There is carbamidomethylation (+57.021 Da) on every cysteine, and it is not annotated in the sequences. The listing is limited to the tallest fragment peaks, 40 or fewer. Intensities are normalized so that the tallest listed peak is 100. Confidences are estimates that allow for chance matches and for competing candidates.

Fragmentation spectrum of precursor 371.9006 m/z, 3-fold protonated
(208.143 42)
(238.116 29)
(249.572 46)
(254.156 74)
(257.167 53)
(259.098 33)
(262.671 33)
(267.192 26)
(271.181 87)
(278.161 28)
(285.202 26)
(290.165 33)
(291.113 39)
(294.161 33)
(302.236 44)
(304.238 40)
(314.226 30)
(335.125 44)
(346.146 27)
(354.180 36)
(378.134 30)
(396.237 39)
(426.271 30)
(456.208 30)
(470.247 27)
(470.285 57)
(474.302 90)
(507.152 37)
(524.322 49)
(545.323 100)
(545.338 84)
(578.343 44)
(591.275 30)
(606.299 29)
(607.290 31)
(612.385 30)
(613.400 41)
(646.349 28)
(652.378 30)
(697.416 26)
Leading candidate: RKQGVATVVR [strong, 90%]
Modifications: none | Elemental formula: C47H88N18O13 | Matched intensity: 19% | Backbone bonds with an ion: 4 of 9 | Species: Caulobacter vibrioides
Peak identities: y4 at 474.302; y5 at 545.338; b2 at 285.202; b4 at 470.285; b2-H2O at 267.192; b3-NH3 at 396.237

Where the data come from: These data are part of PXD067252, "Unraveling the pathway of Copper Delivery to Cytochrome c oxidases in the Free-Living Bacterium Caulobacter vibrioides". Source species: Caulobacter vibrioides NA1000. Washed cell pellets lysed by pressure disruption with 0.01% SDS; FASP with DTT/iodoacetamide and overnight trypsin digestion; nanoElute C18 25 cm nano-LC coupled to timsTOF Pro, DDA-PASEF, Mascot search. Proteolytic enzyme: trypsin. Instrument for these spectra: timsTOF Pro.